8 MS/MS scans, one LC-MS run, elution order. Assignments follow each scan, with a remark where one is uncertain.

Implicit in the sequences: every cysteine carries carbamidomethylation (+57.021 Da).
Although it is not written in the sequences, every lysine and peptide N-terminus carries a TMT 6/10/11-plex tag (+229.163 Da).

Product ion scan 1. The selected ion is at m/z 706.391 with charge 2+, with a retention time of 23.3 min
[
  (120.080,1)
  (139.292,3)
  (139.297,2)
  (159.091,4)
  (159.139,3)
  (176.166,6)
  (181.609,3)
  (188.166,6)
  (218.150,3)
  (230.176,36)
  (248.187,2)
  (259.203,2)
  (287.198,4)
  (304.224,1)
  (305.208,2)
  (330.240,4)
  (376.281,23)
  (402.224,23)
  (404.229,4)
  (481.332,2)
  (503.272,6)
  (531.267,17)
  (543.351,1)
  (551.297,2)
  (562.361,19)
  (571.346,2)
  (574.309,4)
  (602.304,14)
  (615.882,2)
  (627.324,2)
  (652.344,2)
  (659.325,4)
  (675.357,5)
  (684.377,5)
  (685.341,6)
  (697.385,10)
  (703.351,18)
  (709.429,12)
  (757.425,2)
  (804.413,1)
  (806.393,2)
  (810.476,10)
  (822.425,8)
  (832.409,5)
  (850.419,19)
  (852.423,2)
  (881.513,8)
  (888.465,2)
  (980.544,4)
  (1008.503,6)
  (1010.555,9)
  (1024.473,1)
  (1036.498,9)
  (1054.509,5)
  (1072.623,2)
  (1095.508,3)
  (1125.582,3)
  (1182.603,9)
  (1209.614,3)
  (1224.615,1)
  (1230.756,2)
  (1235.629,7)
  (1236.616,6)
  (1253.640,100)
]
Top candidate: GDEATFWK (confidence 0.99)
Molecular formula: C60[13C]8H100N12[15N]2O18 | Matched intensity: 50% | Taxon: Escherichia coli
Ions assigned: 376.28 [y1] | 562.36 [y2] | 709.43 [y3] | 810.48 [y4] | 881.51 [y5] | 1010.56 [y6] | 1125.58 [y7] | 287.20 [b1] | 402.22 [b2] | 531.27 [b3] | 602.30 [b4] | 703.35 [b5] | 850.42 [b6] | 1036.50 [b7] | 685.34 [b5-H2O] | 832.41 [b6-H2O] | 259.20 [a1] | 503.27 [a3] | 574.31 [a4] | 675.36 [a5] | 822.43 [a6] | 1008.50 [a7] | 697.39 [precursor-H2O(2+)] | 120.08 [F immonium] | 159.09 [W immonium]

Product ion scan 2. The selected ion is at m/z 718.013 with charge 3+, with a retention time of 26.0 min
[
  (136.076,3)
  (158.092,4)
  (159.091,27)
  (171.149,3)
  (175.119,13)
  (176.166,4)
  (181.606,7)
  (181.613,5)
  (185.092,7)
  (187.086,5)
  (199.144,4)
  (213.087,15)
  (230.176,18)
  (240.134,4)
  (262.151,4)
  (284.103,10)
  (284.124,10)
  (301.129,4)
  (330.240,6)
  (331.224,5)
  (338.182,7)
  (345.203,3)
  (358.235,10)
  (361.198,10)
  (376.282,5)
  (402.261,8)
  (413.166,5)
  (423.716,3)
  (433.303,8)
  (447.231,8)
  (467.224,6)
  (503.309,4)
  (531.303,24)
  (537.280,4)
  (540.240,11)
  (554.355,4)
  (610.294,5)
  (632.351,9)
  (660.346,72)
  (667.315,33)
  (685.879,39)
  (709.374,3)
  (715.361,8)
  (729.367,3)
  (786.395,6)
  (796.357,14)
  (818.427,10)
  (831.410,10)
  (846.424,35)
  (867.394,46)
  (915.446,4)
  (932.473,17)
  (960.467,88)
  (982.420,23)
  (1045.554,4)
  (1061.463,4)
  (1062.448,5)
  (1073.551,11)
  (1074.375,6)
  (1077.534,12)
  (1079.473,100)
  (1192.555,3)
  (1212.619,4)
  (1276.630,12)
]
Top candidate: TAEEWNIPDAEGYANSR (confidence 0.99)
Molecular formula: C90[13C]4H139N24[15N]O33 | Matched intensity: 67% | Taxon: Escherichia coli
Ions assigned: 175.12 [y1] | 262.15 [y2] | 447.23 [y4] | 610.29 [y5] | 667.32 [y6] | 796.36 [y7] | 867.39 [y8] | 982.42 [y9] | 1079.47 [y10] | 540.24 [y10(2+)] | 1192.56 [y11] | 660.35 [b4] | 846.42 [b5] | 960.47 [b6] | 1073.55 [b7] | 158.09 [y1-NH3] | 1061.46 [y10-H2O] | 1062.45 [y10-NH3] | 818.43 [a5] | 932.47 [a6] | 1045.55 [a7] | 185.09 [internal-PD-CO] | 213.09 [internal-PD] | 284.12 [internal-PDA] | 301.13 [internal-WN] | 413.17 [internal-PDAE] | 136.08 [Y immonium] | 159.09 [W immonium]

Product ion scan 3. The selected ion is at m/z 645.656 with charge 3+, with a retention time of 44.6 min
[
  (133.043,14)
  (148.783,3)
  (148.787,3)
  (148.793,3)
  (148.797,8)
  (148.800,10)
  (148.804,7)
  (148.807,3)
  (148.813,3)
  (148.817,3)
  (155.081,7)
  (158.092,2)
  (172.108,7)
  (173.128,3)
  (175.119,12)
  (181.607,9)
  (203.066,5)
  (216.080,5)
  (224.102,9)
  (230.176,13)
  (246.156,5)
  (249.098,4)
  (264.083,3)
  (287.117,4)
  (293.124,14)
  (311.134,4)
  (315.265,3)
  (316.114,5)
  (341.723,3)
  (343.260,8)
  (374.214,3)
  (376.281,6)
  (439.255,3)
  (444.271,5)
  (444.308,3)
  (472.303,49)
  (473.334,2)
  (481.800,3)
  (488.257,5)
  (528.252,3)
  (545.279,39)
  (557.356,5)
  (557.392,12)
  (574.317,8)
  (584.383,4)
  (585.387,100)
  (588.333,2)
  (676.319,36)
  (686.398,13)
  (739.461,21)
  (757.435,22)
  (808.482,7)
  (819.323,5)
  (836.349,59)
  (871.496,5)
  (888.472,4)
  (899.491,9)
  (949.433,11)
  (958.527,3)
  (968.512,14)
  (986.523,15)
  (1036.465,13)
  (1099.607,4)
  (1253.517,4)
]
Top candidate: IEIPGCSLCMGNQAR (confidence 0.99)
Molecular formula: C76[13C]4H136N23[15N]O25S3 | Matched intensity: 43% | Taxon: Escherichia coli
Ions assigned: 175.12 [y1] | 246.16 [y2] | 374.21 [y3] | 488.26 [y4] | 545.28 [y5] | 676.32 [y6] | 836.35 [y7] | 949.43 [y8] | 1036.47 [y9] | 1253.52 [y11] | 739.46 [b5] | 899.49 [b6] | 986.52 [b7] | 1099.61 [b8] | 158.09 [y1-NH3] | 528.25 [y5-NH3] | 819.32 [y7-NH3] | 968.51 [b7-H2O] | 871.50 [a6] | 958.53 [a7] | 155.08 [internal-PG] | 133.04 [C(cam) immonium]

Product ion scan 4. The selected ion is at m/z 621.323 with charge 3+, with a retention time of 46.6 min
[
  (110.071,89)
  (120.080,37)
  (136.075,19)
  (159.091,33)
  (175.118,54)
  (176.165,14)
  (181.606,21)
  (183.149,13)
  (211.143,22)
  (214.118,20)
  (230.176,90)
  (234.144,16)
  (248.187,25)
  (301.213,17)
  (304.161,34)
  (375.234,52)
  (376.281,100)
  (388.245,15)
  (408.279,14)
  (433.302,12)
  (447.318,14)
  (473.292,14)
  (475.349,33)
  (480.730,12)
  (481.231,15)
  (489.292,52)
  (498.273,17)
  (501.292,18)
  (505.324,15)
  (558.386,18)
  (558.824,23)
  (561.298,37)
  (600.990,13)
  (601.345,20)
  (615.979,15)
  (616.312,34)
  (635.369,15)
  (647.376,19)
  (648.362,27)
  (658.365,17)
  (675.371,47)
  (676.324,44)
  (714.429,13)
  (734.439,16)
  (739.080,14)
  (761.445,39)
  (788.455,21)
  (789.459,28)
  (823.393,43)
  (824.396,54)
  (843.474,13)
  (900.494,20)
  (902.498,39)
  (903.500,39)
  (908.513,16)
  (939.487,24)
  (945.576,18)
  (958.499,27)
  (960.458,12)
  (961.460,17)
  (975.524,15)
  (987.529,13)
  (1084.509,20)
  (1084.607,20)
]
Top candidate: ASTWLNHFDADSLR (confidence 0.99)
Molecular formula: C80[13C]4H125N22[15N]O25 | Matched intensity: 38% | Taxon: Escherichia coli
Ions assigned: 175.12 [y1] | 375.23 [y3] | 561.30 [y5] | 676.32 [y6] | 823.39 [y7] | 960.46 [y8] | 480.73 [y8(2+)] | 301.21 [b1] | 388.25 [b2] | 489.29 [b3] | 675.37 [b4] | 788.46 [b5] | 902.50 [b6] | 647.38 [a4] | 110.07 [H immonium] | 120.08 [F immonium] | 159.09 [W immonium] | 903.50 [b6 M+1]

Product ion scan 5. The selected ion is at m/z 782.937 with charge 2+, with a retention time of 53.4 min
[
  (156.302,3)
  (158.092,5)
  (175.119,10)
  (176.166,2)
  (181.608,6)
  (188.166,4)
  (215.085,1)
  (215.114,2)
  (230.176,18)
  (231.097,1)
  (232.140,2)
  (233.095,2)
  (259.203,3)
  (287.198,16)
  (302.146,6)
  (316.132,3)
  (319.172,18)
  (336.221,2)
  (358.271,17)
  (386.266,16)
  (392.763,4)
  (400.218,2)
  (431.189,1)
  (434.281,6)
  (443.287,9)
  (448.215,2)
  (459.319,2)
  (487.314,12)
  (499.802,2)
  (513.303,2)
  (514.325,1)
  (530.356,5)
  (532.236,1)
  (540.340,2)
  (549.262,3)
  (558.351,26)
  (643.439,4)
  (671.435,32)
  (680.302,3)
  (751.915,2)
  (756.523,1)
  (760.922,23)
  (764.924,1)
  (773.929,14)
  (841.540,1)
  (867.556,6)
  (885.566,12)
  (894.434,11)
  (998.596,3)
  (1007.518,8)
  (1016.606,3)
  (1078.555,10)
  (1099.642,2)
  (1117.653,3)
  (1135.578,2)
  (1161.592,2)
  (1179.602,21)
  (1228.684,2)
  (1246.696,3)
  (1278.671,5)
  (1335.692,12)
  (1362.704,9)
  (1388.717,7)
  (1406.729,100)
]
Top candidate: GVTAIITMTESGR (confidence 0.99)
Molecular formula: C63[13C]4H118N17[15N]O22S | Matched intensity: 38% | Taxon: Escherichia coli
Ions assigned: 175.12 [y1] | 232.14 [y2] | 319.17 [y3] | 448.22 [y4] | 549.26 [y5] | 680.30 [y6] | 894.43 [y8] | 1007.52 [y9] | 1078.56 [y10] | 1179.60 [y11] | 1278.67 [y12] | 671.44 [b5] | 885.57 [b7] | 1016.61 [b8] | 1117.65 [b9] | 1246.70 [b10] | 158.09 [y1-NH3] | 215.11 [y2-NH3] | 302.15 [y3-NH3] | 431.19 [y4-NH3] | 532.24 [y5-NH3] | 1161.59 [y11-H2O] | 867.56 [b7-H2O] | 998.60 [b8-H2O] | 1099.64 [b9-H2O] | 1228.68 [b10-H2O] | 773.93 [precursor-H2O(2+)] | 215.09 [internal-TM-H2O] | 231.10 [internal-TE] | 233.10 [internal-TM]

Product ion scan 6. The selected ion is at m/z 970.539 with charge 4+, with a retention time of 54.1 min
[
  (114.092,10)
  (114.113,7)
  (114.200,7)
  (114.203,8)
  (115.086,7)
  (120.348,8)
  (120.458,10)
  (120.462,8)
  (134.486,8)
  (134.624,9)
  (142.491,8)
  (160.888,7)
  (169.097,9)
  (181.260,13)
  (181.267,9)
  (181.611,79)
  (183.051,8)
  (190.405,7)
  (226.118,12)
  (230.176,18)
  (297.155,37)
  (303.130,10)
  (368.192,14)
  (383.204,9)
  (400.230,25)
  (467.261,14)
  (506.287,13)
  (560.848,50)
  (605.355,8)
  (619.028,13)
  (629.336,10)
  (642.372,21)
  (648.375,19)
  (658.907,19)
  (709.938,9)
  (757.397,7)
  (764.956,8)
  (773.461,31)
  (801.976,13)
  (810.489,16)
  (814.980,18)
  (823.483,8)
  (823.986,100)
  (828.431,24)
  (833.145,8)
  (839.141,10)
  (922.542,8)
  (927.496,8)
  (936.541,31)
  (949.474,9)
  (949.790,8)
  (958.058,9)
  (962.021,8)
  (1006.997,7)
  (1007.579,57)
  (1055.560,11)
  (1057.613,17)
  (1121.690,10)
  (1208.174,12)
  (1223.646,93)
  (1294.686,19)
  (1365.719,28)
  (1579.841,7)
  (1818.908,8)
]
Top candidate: FEVGTKPVTQTPQAAVTSNVAAPAQVAQTQPQR (confidence 0.99)
Molecular formula: C164[13C]8H282N46[15N]2O53 | Matched intensity: 61% | Taxon: Escherichia coli
Ions assigned: 400.23 [y3] | 629.34 [y5] | 757.40 [y6] | 828.43 [y7] | 927.50 [y8] | 1055.56 [y9] | 1223.65 [y11] | 1294.69 [y12] | 1365.72 [y13] | 506.29 [b2] | 605.36 [b3] | 560.85 [b6(2+)] | 658.91 [b8(2+)] | 773.46 [b10(2+)] | 823.99 [b11(2+)] | 936.54 [b13(2+)] | 1007.58 [b15(2+)] | 1208.17 [b19(2+)] | 383.20 [y3-NH3] | 764.96 [b10-NH3(2+)] | 814.98 [b11-H2O(2+)] | 169.10 [internal-AP] | 226.12 [internal-PQ] | 297.16 [internal-PQA] | 303.13 [internal-TSN] | 368.19 [internal-PQAA] | 467.26 [internal-PQAAV]

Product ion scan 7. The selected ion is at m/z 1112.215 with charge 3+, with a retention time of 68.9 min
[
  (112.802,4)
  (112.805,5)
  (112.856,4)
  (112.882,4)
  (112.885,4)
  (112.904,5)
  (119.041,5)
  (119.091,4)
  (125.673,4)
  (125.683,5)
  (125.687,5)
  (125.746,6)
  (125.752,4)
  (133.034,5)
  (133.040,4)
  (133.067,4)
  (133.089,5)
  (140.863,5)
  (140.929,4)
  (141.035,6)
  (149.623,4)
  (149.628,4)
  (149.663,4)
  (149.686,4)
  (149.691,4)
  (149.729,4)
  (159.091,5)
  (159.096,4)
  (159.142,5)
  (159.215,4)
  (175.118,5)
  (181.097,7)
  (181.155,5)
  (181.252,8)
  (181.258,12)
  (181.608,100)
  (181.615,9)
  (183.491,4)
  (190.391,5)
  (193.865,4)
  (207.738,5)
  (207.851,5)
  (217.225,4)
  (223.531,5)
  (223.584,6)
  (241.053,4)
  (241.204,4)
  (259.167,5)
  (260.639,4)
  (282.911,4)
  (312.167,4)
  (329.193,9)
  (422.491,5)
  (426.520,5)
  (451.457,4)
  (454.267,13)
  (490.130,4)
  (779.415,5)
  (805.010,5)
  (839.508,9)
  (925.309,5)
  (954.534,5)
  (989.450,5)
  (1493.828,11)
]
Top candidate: SHWSEQQQNNDNGSPTLEVDALVLNPGR (confidence 0.60)
Ions assigned: 175.12 [y1] | 329.19 [y3] | 839.51 [y8] | 954.53 [y9] | 1493.83 [y14] | 312.17 [y3-NH3] | 159.09 [W immonium]

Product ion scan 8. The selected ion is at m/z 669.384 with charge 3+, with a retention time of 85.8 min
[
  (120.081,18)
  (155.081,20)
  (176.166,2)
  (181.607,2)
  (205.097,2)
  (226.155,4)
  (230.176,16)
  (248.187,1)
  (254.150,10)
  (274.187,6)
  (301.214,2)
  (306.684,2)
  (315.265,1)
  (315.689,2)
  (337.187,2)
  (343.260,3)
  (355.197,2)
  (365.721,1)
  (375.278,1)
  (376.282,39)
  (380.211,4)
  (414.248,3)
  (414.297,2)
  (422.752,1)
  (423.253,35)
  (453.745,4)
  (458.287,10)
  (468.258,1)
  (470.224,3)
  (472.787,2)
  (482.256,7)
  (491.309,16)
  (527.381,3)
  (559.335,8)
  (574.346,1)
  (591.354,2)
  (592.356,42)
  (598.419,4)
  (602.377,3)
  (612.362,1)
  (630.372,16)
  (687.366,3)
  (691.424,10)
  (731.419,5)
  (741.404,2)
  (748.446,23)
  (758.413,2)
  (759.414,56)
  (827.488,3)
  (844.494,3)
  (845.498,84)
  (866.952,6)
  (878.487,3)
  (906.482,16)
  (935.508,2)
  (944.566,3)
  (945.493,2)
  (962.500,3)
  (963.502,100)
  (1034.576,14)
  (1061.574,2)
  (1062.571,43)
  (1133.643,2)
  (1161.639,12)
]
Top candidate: LDTAEFGVVPGVTDK (confidence 0.99)
Molecular formula: C85[13C]8H150N18[15N]2O28 | Matched intensity: 88% | Taxon: Escherichia coli
Ions assigned: 376.28 [y1] | 491.31 [y2] | 592.36 [y3] | 691.42 [y4] | 748.45 [y5] | 845.50 [y6] | 423.25 [y6(2+)] | 944.57 [y7] | 472.79 [y7(2+)] | 343.26 [b1] | 458.29 [b2] | 559.34 [b3] | 630.37 [b4] | 759.41 [b5] | 906.48 [b6] | 963.50 [b7] | 1062.57 [b8] | 1161.64 [b9] | 574.35 [y3-H2O] | 731.42 [y5-NH3] | 365.72 [y5-H2O(2+)] | 827.49 [y6-H2O] | 414.25 [y6-H2O(2+)] | 612.36 [b4-H2O] | 741.40 [b5-H2O] | 945.49 [b7-H2O] | 315.27 [a1] | 602.38 [a4] | 878.49 [a6] | 935.51 [a7] | 1034.58 [a8] | 1133.64 [a9] | 155.08 [internal-PG] | 205.10 [internal-FG] | 254.15 [internal-VPG] | 355.20 [internal-PGVT] | 470.22 [internal-PGVTD] | 120.08 [F immonium]

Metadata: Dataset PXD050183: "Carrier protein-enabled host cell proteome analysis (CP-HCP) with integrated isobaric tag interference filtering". This one is from Escherichia coli. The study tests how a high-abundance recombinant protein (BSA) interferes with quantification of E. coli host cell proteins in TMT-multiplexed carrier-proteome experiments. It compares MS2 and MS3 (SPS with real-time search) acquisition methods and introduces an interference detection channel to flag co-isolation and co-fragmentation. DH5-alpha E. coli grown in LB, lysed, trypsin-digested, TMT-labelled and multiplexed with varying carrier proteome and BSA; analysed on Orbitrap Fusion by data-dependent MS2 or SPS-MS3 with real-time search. Sample details: strain: DH5-alpha; material: cell lysate digest; medium: LB broth. The peptides come from proteins digested with trypsin. Fragmentation was carried out by HCD, with Orbitrap Fusion as the instrument.